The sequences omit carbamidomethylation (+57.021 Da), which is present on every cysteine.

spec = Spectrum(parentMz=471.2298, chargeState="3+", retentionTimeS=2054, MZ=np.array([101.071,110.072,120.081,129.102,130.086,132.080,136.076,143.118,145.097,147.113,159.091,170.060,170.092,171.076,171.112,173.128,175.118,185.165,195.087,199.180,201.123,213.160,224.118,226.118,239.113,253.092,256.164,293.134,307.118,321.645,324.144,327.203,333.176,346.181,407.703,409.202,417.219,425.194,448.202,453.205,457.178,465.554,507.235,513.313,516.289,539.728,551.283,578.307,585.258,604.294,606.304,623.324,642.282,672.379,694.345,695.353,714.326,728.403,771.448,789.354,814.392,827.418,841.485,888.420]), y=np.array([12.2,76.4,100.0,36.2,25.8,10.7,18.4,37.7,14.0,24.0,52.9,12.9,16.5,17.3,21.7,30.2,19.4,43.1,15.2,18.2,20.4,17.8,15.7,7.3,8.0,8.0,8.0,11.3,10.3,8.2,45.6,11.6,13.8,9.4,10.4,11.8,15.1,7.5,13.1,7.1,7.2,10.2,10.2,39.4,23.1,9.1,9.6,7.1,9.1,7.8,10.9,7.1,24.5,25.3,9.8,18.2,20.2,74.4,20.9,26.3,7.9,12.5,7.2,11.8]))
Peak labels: [(110.072, "immonium H"), (120.081, "immonium F"), (129.102, "y1-H2O"), (130.086, "y1-NH3"), (147.113, "y1"), (159.091, "immonium W"), (293.134, "y5^2+"), (321.645, "y6^2+"), (324.144, "b2"), (333.176, "y3"), (409.202, "y11^3+"), (425.194, "b3"), (448.202, "y4"), (465.554, "prec-NH3^3+"), (585.258, "y5"), (604.294, "y11-H2O^2+"), (623.324, "b5"), (642.282, "y6"), (789.354, "y7"), (827.418, "b7"), (888.420, "y8")]
Candidate sequences:
1. WHTVVFGHDGEK - 0.99
Elemental formula: C65H90N18O18
Theoretical neutral mass: 1410.6680 Da
Backbone bonds with an ion: 10 of 11
Source protein: Laminin subunit alpha-3 (LAMA3, Q16787)
Neutral mass: 1410.668 Da
Order not shown by the fragments: G10-E11
Further peaks fit a co-eluting peptide: AVVGVVAGGGR (2+), giving b2 171.112, y1 175.118, b4 327.203, y4 346.181, y5 417.219, y6 516.289, y8 672.379, y9 771.448

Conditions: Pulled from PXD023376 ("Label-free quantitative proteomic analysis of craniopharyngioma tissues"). Sample origin: Homo sapiens. Recorded for this sample: material: tumor tissue; clinical group: papillary craniopharyngioma. The protease used was trypsin. MS instrument: Q Exactive Plus | fragmentation: HCD.